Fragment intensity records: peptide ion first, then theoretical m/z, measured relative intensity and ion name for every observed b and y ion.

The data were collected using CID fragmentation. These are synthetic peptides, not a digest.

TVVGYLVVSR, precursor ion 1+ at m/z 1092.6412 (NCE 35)
[357.213 5] (b4)
[361.219 19] (y3)
[460.288 38] (y4)
[520.277 33] (b5)
[573.372 50] (y5)
[633.361 100] (b6)
[732.429 83] (b7)
[736.435 45] (y6)
[793.457 67] (y7)
[831.497 32] (b8)
[892.525 64] (y8)
[918.529 19] (b9)
[991.594 42] (y9)

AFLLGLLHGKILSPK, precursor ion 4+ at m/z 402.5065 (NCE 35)
[147.113 1] (y1)
[166.102 1] (y3(2+))
[219.113 42] (b2)
[229.158 1] (y6(3+))
[244.166 1] (y2)
[248.166 1] (y7(3+))
[279.186 1] (y5(2+))
[293.852 1] (y8(3+))
[331.198 1] (y3)
[331.547 1] (y9(3+))
[332.197 10] (b3)
[343.234 1] (y6(2+))
[350.887 1] (b10(3+))
[369.241 2] (y10(3+))
[371.745 1] (y7(2+))
[388.581 37] (b11(3+))
[425.943 79] (y12(3+))
[426.276 79] (b12(3+))
[433.268 1] (b8(2+))
[440.274 3] (y8(2+))
[444.282 1] (y4)
[445.281 3] (b4)
[455.287 1] (b13(3+))
[487.638 1] (b14(3+))
[496.816 4] (y9(2+))
[502.302 1] (b5)
[525.827 1] (b10(2+))
[553.358 3] (y10(2+))
[557.366 1] (y5)
[581.869 100] (y11(2+))
[582.369 100] (b11(2+))
[615.386 1] (b6)
[638.411 16] (y12(2+))
[638.911 16] (b12(2+))
[685.461 1] (y6)
[694.953 1] (y13(2+))
[728.471 1] (b7)
[742.482 1] (y7)
[865.529 1] (b8)
[879.541 1] (y8)

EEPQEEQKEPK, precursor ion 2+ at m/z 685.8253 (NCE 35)
[244.166 10] (y2)
[259.092 1] (b2)
[356.145 1] (b3)
[373.208 2] (y3)
[484.204 5] (b4)
[499.725 1] (b8(2+))
[501.303 1] (y4)
[508.256 1] (y8(2+))
[556.783 100] (y9(2+))
[613.246 3] (b5)
[621.304 6] (y10(2+))
[629.362 2] (y5)
[742.289 2] (b6)
[758.404 3] (y6)
[870.348 2] (b7)
[887.447 3] (y7)
[998.443 1] (b8)
[1015.505 1] (y8)
[1112.558 11] (y9)
[1127.485 14] (b9)
[1224.538 1] (b10)

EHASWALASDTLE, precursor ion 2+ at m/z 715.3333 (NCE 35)
[261.145 13] (y2)
[267.109 2] (b2)
[338.146 2] (b3)
[341.651 1] (b6(2+))
[362.192 5] (y3)
[398.193 1] (b7(2+))
[425.178 3] (b4)
[433.711 2] (b8(2+))
[477.219 9] (y4)
[477.227 9] (b9(2+))
[534.741 3] (b10(2+))
[564.251 40] (y5)
[585.265 64] (b11(2+))
[611.257 11] (b5)
[635.288 52] (y6)
[641.807 41] (b12(2+))
[682.294 28] (b6)
[748.372 22] (y7)
[795.378 82] (b7)
[819.409 13] (y8)
[866.416 100] (b8)
[953.448 24] (b9)
[1005.489 5] (y9)
[1068.474 14] (b10)
[1092.521 1] (y10)
[1163.558 1] (y11)
[1169.522 31] (b11)
[1282.606 11] (b12)
[1300.617 1] (y12)

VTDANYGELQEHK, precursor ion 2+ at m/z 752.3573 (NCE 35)
[284.172 8] (y2)
[316.150 6] (b3)
[387.187 6] (b4)
[392.203 1] (y6(2+))
[413.214 8] (y3)
[420.714 2] (y7(2+))
[501.230 8] (b5)
[502.246 4] (y8(2+))
[541.273 16] (y4)
[559.267 8] (y9(2+))
[594.786 48] (y10(2+))
[652.299 59] (y11(2+))
[654.357 34] (y5)
[664.294 17] (b6)
[679.305 4] (b12(2+))
[702.823 40] (y12(2+))
[721.315 2] (b7)
[783.400 14] (y6)
[840.421 100] (y7)
[850.358 5] (b8)
[963.442 4] (b9)
[1003.484 54] (y8)
[1091.500 5] (b10)
[1117.527 42] (y9)
[1188.564 10] (y10)
[1220.543 7] (b11)
[1303.591 14] (y11)
[1357.602 12] (b12)
[1404.639 1] (y12)

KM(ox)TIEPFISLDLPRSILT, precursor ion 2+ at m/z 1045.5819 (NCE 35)
[346.234 1] (y3)
[377.185 1] (b3)
[433.266 1] (y4)
[490.269 3] (b4)
[514.311 1] (y9(2+))
[532.278 1] (b9(2+))
[589.367 3] (y5)
[614.369 1] (y11(2+))
[619.312 12] (b5)
[646.334 1] (b11(2+))
[686.420 33] (y6)
[716.365 2] (b6)
[736.430 4] (y13(2+))
[751.402 2] (b13(2+))
[799.504 93] (y7)
[829.453 5] (b14(2+))
[857.493 2] (y15(2+))
[863.433 17] (b7)
[872.969 15] (b15(2+))
[908.017 3] (y16(2+))
[914.531 22] (y8)
[929.511 42] (b16(2+))
[976.517 14] (b8)
[981.534 5] (y17(2+))
[1027.615 12] (y9)
[1063.549 2] (b9)
[1114.647 44] (y10)
[1176.633 4] (b10)
[1227.731 30] (y11)
[1291.660 37] (b11)
[1374.799 4] (y12)
[1404.744 10] (b12)
[1471.852 100] (y13)
[1501.797 1] (b13)
[1600.895 19] (y14)
[1657.898 1] (b14)
[1713.979 5] (y15)
[1744.930 1] (b15)
[1815.026 8] (y16)
[1858.014 1] (b16)
[1962.062 1] (y17)

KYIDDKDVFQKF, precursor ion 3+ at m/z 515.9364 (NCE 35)
[166.086 5] (y1)
[203.128 1] (b3(2+))
[285.158 1] (y4(2+))
[292.166 2] (b2)
[294.181 8] (y2)
[318.155 1] (b5(2+))
[334.692 1] (y5(2+))
[392.205 3] (y6(2+))
[405.250 8] (b3)
[422.240 6] (y3)
[439.716 8] (b7(2+))
[456.253 12] (y7(2+))
[489.251 12] (b8(2+))
[513.766 1] (y8(2+))
[520.277 12] (b4)
[562.785 3] (b9(2+))
[569.308 23] (y4)
[571.280 9] (y9(2+))
[626.814 5] (b10(2+))
[627.822 32] (y10(2+))
[635.304 7] (b5)
[668.377 12] (y5)
[690.862 15] (b11(2+))
[709.354 100] (y11(2+))
[763.398 5] (b6)
[783.404 14] (y6)
[878.425 1] (b7)
[911.499 1] (y7)
[977.494 1] (b8)
[1026.526 1] (y8)
[1124.562 3] (b9)
[1141.552 1] (y9)
[1252.621 1] (b10)
[1254.636 1] (y10)

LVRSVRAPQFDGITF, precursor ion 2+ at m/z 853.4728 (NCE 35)
[267.134 1] (y2)
[369.261 1] (b3)
[391.753 1] (b7(2+))
[437.239 1] (y4)
[440.280 1] (b8(2+))
[456.293 1] (b4)
[504.309 1] (b9(2+))
[552.266 1] (y5)
[555.361 1] (b5)
[577.843 1] (b10(2+))
[635.357 100] (b11(2+))
[663.867 2] (b12(2+))
[669.346 3] (y12(2+))
[699.335 1] (y6)
[711.462 2] (b6)
[720.410 3] (b13(2+))
[747.397 1] (y13(2+))
[770.933 4] (b14(2+))
[782.500 2] (b7)
[796.931 1] (y14(2+))
[827.393 1] (y7)
[879.552 1] (b8)
[924.446 2] (y8)
[995.483 1] (y9)
[1007.611 1] (b9)
[1151.584 1] (y10)
[1154.679 1] (b10)
[1250.653 1] (y11)
[1337.685 1] (y12)
[1439.812 1] (b13)
[1493.786 1] (y13)

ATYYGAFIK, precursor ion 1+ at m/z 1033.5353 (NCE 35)
[336.155 3] (b3)
[407.265 72] (y3)
[478.302 34] (y4)
[499.219 3] (b4)
[535.324 84] (y5)
[556.240 9] (b5)
[627.277 38] (b6)
[698.387 95] (y6)
[774.346 100] (b7)
[861.451 82] (y7)
[887.430 44] (b8)
[962.498 10] (y8)

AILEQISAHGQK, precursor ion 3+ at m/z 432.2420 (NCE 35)
[138.089 1] (y2(2+))
[147.113 1] (y1)
[185.128 7] (b2)
[235.130 1] (y4(2+))
[270.648 1] (y5(2+))
[275.171 1] (y2)
[298.213 1] (b3)
[314.164 1] (y6(2+))
[332.193 1] (y3)
[370.706 5] (y7(2+))
[427.255 1] (b4)
[469.252 1] (y4)
[499.257 5] (y9(2+))
[540.289 1] (y5)
[555.799 100] (y10(2+))
[574.807 1] (b11(2+))
[612.341 1] (y11(2+))
[627.321 1] (y6)
[668.398 1] (b6)
[740.405 1] (y7)
[755.430 1] (b7)
[826.467 1] (b8)
[868.464 1] (y8)

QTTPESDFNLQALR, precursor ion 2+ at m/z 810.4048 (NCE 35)
[230.114 2] (b2)
[288.203 4] (y2)
[331.161 4] (b3)
[359.240 14] (y3)
[428.214 1] (b4)
[431.251 1] (y7(2+))
[487.299 23] (y4)
[532.280 1] (y9(2+))
[557.257 1] (b5)
[600.383 12] (y5)
[645.328 100] (y11(2+))
[695.852 36] (y12(2+))
[714.426 15] (y6)
[746.376 2] (y13(2+))
[759.316 3] (b7)
[861.494 22] (y7)
[906.384 2] (b8)
[976.521 16] (y8)
[1020.427 1] (b9)
[1063.553 30] (y9)
[1133.511 2] (b10)
[1192.596 3] (y10)
[1261.570 3] (b11)
[1289.648 66] (y11)
[1332.607 1] (b12)
[1390.696 13] (y12)
[1445.691 3] (b13)
[1491.744 1] (y13)

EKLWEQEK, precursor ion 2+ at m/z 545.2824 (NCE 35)
[258.145 11] (b2)
[267.132 1] (y4(2+))
[276.155 4] (y2)
[279.158 1] (b4(2+))
[343.679 1] (b5(2+))
[360.172 1] (y5(2+))
[371.229 21] (b3)
[404.214 18] (y3)
[407.708 1] (b6(2+))
[472.230 1] (b7(2+))
[557.308 5] (b4)
[686.351 8] (b5)
[719.336 90] (y5)
[814.409 3] (b6)
[832.420 100] (y6)
[943.452 8] (b7)
[960.515 1] (y7)

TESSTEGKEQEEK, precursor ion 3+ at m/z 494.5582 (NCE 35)
[147.113 1] (y1)
[203.103 8] (y3(2+))
[231.098 11] (b2)
[267.132 1] (y4(2+))
[276.155 4] (y2)
[318.130 2] (b3)
[331.653 3] (y5(2+))
[395.701 1] (y6(2+))
[405.162 1] (b4)
[405.198 1] (y3)
[410.688 1] (b8(2+))
[424.211 4] (y7(2+))
[488.733 32] (y8(2+))
[533.257 3] (y4)
[582.773 5] (y10(2+))
[603.760 3] (b11(2+))
[626.289 100] (y11(2+))
[635.252 1] (b6)
[662.299 1] (y5)
[690.810 6] (y12(2+))
[692.273 2] (b7)
[820.368 1] (b8)
[976.458 1] (y8)

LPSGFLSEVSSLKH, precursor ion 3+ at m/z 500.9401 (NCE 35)
[156.077 9] (y1)
[199.132 2] (y3(2+))
[211.144 18] (b2)
[242.648 3] (y4(2+))
[284.172 3] (y2)
[286.164 5] (y5(2+))
[298.176 2] (b3)
[335.698 12] (y6(2+))
[355.198 3] (b4)
[397.256 2] (y3)
[400.219 2] (y7(2+))
[443.735 16] (y8(2+))
[484.288 11] (y4)
[502.266 1] (b5)
[571.320 24] (y5)
[573.811 6] (y10(2+))
[602.322 24] (y11(2+))
[615.350 5] (b6)
[645.838 100] (y12(2+))
[670.388 8] (y6)
[673.372 1] (b13(2+))
[694.364 88] (y13(2+))
[702.382 2] (b7)
[799.431 2] (y7)
[831.425 13] (b8)
[886.463 4] (y8)
[930.493 2] (b9)
[999.547 2] (y9)
[1017.525 1] (b10)
[1104.557 1] (b11)
[1146.615 1] (y10)
[1203.637 1] (y11)
[1217.641 2] (b12)